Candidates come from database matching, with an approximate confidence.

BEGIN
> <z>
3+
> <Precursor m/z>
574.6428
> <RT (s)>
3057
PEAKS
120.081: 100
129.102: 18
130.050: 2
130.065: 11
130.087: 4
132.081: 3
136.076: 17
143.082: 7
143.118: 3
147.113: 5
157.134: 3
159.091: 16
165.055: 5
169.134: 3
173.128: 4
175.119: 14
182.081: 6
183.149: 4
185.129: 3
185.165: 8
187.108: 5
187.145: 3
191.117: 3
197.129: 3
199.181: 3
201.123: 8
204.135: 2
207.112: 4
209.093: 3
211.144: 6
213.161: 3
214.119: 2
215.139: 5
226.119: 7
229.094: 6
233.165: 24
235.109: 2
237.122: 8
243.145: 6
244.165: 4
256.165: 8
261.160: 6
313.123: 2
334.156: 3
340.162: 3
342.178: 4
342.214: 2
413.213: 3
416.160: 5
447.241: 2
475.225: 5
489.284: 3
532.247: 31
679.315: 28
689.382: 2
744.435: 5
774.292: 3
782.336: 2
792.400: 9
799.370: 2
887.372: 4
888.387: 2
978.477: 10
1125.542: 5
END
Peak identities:
  175.119 y1+ +R
  475.225 y4+ +GNE
  532.247 y5+ +G
  679.315 y6+ +F
  340.162 y6++
  792.400 y7+ +L
  978.477 y8+ +W
  1125.542 y9+ +F
  143.082 b2+ +AA
  256.165 b3+ +L
  744.435 b7+
  157.134 AL-CO internal
  185.129 AL internal
  185.165 LV-CO internal
  213.161 LV internal
  214.119 VN internal
  229.094 GGN internal
  233.165 LF-CO internal
  243.145 NK internal
  261.160 LF internal
  334.156 FW internal
  342.214 VNK internal
  447.241 FWL internal
  489.284 VNKF internal
  120.081 immonium F
  159.091 immonium W
What it could be:
- AALVNKFWLFGGNER [high, 99%]
Mods: none; Formula: C81H120N22O20; Monoisotopic mass: 1720.9049 Da; Intensity explained: 63%; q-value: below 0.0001; Protein: Glycine N-acyltransferase (Glyat, Q91XE0); Position in protein: 178-192; Cleavage: one end was not made by the enzyme; Residues the ladder does not order: V4-K6, G12-E14

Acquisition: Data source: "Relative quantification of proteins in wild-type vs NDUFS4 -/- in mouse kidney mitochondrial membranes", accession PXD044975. Organism of origin: Mus musculus. Sample conditions: material: kidney mitochondrial membranes; genotype: wild type; health: healthy; time: age 4-5 weeks. Protease used: trypsin. Fragment spectra were generated by HCD and measured on Q Exactive HF.